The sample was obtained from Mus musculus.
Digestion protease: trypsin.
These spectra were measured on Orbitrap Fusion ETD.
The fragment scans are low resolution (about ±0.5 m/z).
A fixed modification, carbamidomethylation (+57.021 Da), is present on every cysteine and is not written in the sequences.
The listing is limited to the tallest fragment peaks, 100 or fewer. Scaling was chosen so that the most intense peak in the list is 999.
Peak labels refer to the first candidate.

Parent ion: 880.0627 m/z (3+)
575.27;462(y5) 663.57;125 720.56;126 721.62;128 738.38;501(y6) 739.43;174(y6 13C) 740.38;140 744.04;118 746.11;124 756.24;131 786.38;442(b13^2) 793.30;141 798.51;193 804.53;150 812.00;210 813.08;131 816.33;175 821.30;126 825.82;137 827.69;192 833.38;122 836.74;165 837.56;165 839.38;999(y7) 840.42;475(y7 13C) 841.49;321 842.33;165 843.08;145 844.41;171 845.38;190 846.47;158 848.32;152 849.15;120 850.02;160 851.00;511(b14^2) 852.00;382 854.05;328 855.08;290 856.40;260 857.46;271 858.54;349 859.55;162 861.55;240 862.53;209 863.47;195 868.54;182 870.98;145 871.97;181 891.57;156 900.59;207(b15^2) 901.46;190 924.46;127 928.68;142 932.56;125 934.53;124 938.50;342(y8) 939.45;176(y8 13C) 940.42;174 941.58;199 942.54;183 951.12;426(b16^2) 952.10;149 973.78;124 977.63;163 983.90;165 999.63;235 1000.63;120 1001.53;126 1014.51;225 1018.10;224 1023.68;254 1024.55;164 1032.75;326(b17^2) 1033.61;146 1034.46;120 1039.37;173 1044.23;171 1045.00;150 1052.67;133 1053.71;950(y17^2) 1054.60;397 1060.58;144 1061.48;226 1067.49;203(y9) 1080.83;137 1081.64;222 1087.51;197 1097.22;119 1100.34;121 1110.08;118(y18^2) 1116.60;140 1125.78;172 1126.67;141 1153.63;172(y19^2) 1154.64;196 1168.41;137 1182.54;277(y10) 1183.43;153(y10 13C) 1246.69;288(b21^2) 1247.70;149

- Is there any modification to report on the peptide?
  No modifications to list.

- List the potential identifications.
  ANFSLPEKCDYMDEVTYGELEK
Conf.: 99%

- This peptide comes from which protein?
  Heterogeneous nuclear ribonucleoprotein U-like protein 2 (Hnrnpul2, Q00PI9), residues 592 to 613.

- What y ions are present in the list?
  y5, y6, y7, y8, y9, y10, y17, y18 and y19.

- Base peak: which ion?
  It is y7 at m/z 839.38: the last 7 residues (TYGELEK), charge 1+.

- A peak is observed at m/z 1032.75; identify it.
  The signal at m/z 1032.75 corresponds to b17^2, namely the first 17 residues (ANFSLPEKCDYMDEVTY), charge 2+.